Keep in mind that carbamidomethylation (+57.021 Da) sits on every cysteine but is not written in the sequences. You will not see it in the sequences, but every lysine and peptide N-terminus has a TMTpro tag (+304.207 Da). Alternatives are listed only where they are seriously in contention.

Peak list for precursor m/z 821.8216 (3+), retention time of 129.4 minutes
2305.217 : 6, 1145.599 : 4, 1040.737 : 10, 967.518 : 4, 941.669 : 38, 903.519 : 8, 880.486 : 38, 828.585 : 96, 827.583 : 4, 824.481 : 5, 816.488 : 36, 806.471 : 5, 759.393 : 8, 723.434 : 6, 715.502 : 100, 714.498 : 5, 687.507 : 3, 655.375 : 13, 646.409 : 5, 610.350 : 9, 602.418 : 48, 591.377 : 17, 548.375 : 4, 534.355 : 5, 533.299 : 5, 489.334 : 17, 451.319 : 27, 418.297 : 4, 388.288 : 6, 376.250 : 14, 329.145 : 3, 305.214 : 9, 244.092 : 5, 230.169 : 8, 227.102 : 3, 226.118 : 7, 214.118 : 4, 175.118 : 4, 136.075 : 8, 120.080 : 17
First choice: ALLLLLVGGVDQSPQGM(+15.99)K, very high
Monoisotopic mass: 2462.4428 Da; Mass error: +0.1 ppm; Share of listed intensity explained: 81%; Bonds covered: 11 of 17; Order not shown by the fragments: G8-Q12, P14-Q15, G16-M17
Explained peaks:
m/z 451.319: y1
m/z 655.375: y3
m/z 880.486: y5
m/z 967.518: y6
m/z 376.250: b1
m/z 489.334: b2
m/z 602.418: b3
m/z 715.502: b4
m/z 828.585: b5
m/z 941.669: b6
m/z 1040.737: b7
m/z 534.355: y2-CH4SO
m/z 591.377: y3-CH4SO
m/z 816.488: y5-CH4SO
m/z 903.519: y6-CH4SO
m/z 687.507: a4
m/z 214.118: internal VGG
m/z 226.118: internal PQ
m/z 244.092: internal DQ
m/z 329.145: internal GGVD
m/z 305.214: tag ion

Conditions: This one is from Mus musculus. Sample details: material: chondrocytes; extract: total protein (unenriched); fraction: 11. Peptides were produced with trypsin as the protease. Acquired on Orbitrap Fusion Lumos.